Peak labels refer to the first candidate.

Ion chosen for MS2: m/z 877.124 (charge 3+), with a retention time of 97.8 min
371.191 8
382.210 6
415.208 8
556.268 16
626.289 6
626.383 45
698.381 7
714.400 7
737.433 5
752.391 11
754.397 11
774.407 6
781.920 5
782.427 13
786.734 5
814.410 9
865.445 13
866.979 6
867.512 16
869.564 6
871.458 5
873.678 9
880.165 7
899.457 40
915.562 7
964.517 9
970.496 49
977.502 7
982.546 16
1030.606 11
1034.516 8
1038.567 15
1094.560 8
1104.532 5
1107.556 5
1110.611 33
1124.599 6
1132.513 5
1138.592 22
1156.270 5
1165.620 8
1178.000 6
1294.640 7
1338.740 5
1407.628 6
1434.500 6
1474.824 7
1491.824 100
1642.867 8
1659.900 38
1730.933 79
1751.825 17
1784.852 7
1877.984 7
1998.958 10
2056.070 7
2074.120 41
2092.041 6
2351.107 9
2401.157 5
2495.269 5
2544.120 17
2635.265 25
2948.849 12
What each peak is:
  371.191 int QLE
  556.268 b5
  626.383 y6
  752.391 b7
  781.920 y15++
  867.512 y8
  871.458 prec-NH3+++
  899.457 b8
  970.496 b9
  982.546 y9
  1110.611 y10
  1138.592 b11
  1491.824 y14
  1642.867 y16-NH3
  1659.900 y16
  1730.933 y17
  1877.984 y18
  2074.120 y20
First choice: GQLEQPVFAPAPGQVQDIQPALPTK, probability 90%
Modified residues: none
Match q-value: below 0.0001
Protein match: Involucrin (IVL, P07476)
Position in protein: 538-562
Protein's organism: Homo sapiens
Stretches of unproven order: G1-Q5, P6-V7, P12-V15, I18-Q19, P20-K25

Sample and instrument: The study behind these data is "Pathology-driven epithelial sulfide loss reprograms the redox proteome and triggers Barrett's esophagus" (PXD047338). The specimen is from Homo sapiens. enzyme=trypsin. For these measurements the instrument was timsTOF Pro 2.